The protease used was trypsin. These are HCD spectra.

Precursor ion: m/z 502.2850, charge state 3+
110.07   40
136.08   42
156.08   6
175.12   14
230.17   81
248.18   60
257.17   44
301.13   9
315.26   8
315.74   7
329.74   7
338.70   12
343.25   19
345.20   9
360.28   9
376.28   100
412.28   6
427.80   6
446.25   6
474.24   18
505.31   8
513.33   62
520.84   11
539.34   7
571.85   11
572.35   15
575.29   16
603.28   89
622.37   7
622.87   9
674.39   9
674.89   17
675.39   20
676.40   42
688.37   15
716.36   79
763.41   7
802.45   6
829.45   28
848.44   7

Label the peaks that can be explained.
{"110.07": "imm. H", "136.08": "imm. Y", "230.17": "whole tag", "257.17": "y2^2", "301.13": "internal YH", "338.70": "y3^2", "345.20": "b1", "376.28": "y1", "446.25": "a2", "474.24": "b2", "513.33": "y2", "575.29": "a3", "603.28": "b3", "676.40": "y3", "688.37": "a4", "716.36": "b4", "829.45": "b5"}

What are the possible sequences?
[TMT6plex]-DEELIYHK[TMT6plex] (confidence 99%)